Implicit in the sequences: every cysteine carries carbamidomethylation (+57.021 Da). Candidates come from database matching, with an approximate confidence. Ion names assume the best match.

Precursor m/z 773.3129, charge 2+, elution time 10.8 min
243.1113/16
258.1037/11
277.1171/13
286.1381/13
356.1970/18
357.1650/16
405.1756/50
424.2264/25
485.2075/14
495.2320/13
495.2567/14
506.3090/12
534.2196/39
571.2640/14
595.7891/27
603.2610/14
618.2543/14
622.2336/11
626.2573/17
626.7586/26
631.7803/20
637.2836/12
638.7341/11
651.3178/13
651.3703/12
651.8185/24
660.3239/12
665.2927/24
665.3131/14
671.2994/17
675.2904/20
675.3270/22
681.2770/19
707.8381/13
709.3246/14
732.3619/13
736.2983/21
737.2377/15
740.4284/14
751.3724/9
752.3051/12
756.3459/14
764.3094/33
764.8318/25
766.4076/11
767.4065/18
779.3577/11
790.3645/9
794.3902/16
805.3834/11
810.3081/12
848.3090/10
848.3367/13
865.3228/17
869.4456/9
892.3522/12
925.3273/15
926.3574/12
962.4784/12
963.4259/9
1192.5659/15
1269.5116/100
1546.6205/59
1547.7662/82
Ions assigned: b2 277.1171, b3 405.1756, b4 534.2196, y5-18 603.2610, y10-18^2 626.2573, y10-18^2+i 626.7586, b5 681.2770, y6 736.2983, prec-18^2 764.3094, y7-17 848.3090, y10 1269.5116
Candidates, best first:
1) FEQEFEDSEEEK | 90%
Modified residues: none | Chemical formula: C66H92N14O29 | Calculated monoisotopic mass: 1544.6155 Da | Bonds covered: 5 of 11 | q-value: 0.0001 | Protein: Ubiquitin carboxyl-terminal hydrolase 1 (UBP1, P25037) | Position in protein: 548-559 | Measured neutral mass: 1544.611 Da | Residues whose order the peaks leave open: F1-E2, D7-K12

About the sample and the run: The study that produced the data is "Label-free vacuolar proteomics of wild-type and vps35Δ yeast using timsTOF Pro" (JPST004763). Species of origin: Saccharomyces cerevisiae. The sample: strain: BY4741; material: isolated vacuoles; genotype: vps35 deletion; time: stationary phase. Proteolytic enzyme: trypsin. Spectra from timsTOF Pro.